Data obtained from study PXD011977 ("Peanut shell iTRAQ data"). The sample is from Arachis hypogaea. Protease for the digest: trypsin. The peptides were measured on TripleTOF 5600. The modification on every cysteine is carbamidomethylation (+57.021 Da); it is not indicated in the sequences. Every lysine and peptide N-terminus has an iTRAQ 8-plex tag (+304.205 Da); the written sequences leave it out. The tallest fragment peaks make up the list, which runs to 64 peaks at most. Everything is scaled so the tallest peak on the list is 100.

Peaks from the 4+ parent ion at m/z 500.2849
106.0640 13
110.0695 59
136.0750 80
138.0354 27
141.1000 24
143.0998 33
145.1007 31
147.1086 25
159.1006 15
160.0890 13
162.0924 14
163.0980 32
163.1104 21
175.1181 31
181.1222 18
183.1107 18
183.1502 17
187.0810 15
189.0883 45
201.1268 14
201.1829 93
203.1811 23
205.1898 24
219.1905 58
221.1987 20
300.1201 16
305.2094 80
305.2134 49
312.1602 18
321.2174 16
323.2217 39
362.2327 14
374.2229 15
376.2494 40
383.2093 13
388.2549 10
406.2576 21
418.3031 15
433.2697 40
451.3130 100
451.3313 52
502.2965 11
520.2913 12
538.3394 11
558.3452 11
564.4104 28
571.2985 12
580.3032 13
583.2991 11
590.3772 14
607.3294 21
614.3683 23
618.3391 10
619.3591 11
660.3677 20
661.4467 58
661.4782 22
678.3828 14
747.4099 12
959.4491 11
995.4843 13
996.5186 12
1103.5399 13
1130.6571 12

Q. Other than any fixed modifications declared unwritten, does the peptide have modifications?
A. No, there is none to report.

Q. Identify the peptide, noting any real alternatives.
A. QSSASTEVTAAPLK, probability 0.90

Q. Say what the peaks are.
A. 451.3130 y1, 305.2094 whole tag, 661.4467 y3, 433.2697 b1, 607.3294 b3, 660.3677 b4-18, 995.4843 b7, 520.2913 b2, 502.2965 b2-18

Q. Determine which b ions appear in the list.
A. b1, b2, b3 and b7.

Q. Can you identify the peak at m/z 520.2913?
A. The ion b2 accounts for m/z 520.2913: the first 2 residues (QS), charge 1+.

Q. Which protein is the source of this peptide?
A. Eukaryotic translation initiation factor 4G (Ahy_A06g029973, A0A445CUT3), residues 593 to 606.

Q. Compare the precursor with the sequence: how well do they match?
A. The deviation from the calculated m/z of 500.2886 is -7.5 ppm.